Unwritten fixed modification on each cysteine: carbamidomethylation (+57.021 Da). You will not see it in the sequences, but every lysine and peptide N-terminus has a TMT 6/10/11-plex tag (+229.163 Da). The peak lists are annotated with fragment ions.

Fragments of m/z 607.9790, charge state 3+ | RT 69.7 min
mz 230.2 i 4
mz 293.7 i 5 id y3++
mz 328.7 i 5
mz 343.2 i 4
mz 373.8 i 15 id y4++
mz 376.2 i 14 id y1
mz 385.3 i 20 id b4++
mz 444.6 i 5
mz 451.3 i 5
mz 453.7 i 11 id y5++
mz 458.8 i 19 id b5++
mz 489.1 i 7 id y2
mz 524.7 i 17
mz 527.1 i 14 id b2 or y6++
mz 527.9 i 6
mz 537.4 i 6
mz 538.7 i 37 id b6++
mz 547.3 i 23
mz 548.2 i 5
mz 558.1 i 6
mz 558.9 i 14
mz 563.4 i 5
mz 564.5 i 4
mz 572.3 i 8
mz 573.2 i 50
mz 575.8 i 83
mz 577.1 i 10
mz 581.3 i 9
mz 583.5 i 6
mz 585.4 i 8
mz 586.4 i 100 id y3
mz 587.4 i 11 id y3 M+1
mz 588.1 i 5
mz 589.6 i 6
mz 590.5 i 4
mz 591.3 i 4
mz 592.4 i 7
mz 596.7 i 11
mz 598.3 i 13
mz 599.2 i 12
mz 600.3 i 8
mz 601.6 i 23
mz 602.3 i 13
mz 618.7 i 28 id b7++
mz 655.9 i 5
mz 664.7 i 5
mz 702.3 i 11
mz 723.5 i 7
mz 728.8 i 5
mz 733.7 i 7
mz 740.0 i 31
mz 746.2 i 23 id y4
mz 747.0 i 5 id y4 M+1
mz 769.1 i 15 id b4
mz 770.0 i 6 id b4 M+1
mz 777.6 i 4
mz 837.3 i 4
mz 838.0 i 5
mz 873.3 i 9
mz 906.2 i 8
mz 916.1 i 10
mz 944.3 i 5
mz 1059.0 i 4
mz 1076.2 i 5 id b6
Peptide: CHEIFCCPLK
Match confidence: 99%
PTMs: only the fixed ones | Calculated monoisotopic mass: 1820.9141 Da | Error: +0.6 ppm | Share of listed intensity explained: 40% | Bond coverage: 6 of 9 | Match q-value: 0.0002 | Neutral mass: 1820.915 Da

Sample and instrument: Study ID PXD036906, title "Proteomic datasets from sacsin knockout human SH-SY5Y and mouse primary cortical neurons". The origin of the sample is Mus musculus. The digestion used trypsin. Precursor fragmentation: CID. MS2 resolution: low (0.5 m/z tolerance).